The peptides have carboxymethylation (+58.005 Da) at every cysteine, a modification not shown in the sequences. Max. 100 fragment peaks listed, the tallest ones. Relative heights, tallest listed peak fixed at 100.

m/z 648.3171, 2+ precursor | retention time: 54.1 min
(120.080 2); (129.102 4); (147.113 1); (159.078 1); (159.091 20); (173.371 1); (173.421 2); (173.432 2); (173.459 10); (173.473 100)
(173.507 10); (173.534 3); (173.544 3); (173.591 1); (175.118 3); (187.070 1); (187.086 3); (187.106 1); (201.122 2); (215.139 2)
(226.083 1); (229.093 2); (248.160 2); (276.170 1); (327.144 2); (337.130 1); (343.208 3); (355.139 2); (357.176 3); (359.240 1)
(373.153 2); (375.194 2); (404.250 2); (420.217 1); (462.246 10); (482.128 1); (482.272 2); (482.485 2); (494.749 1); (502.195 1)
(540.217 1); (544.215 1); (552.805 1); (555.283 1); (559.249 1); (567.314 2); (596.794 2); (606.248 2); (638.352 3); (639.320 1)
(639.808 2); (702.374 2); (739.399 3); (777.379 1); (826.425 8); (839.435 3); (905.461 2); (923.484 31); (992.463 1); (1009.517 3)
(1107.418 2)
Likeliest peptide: EGWPSTAYGVTK, probability 0.99
PTMs: none
Monoisotopic mass: 1294.6194 Da
Share of listed intensity explained: 34%
Neutral mass: 1294.620 Da
Fragment ions: {"147.113": "y1", "248.160": "y2", "404.250": "y4", "567.314": "y5", "638.352": "y6", "739.399": "y7", "826.425": "y8", "923.484": "y9", "462.246": "y9++", "555.283": "y10++", "187.070": "b2", "373.153": "b3", "129.102": "y1-H2O", "355.139": "b3-H2O", "159.078": "a2", "639.808": "p-NH3++", "357.176": "int(PSTA)", "159.091": "imm. W"}

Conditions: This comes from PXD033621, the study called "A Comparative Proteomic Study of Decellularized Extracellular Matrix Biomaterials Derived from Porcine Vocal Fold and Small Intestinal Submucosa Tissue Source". Species sampled: Sus scrofa. Recorded for this sample: material: vocal fold; treatment: decellularized. Digest: trypsin. Spectra were acquired on Orbitrap Fusion.